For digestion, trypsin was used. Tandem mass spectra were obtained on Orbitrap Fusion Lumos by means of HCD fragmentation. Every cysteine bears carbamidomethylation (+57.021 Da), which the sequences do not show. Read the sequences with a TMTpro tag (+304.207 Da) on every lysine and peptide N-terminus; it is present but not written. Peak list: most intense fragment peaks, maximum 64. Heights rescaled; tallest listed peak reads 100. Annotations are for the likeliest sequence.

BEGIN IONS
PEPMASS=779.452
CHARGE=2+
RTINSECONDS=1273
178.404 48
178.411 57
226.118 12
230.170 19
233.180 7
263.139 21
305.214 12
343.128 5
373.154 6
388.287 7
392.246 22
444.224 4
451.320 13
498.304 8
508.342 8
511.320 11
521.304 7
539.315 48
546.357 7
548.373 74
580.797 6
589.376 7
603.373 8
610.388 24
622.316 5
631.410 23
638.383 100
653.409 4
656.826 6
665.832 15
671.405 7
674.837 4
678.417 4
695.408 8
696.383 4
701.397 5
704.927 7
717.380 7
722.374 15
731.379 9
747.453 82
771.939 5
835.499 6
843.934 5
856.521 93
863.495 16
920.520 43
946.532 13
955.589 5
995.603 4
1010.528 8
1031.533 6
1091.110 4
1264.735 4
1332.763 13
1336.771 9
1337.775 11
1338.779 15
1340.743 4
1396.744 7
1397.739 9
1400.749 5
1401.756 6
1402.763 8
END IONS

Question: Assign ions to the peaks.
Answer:
- 451.320: y1 +K
- 548.373: y2 +P
- 695.408: y3 +M[+15.9949]
- 920.520: y5 +PQ
- 392.246: b1 +S
- 539.315: b2 +F
- 638.383: b3 +V
- 863.495: b5 +PQ
- 1010.528: b6 +M[+15.9949]
- 631.410: y3-CH4SO
- 856.521: y5-CH4SO
- 955.589: y6-CH4SO
- 521.304: b2-H2O
- 946.532: b6-CH4SO
- 511.320: a2
- 610.388: a3
- 835.499: a5
- 747.453: precursor-CH4SO++
- 373.154: internal-PQM[+15.9949]
- 305.214: cleaved tag

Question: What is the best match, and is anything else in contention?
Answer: {"SFVPQM[+15.9949]PK": 0.99}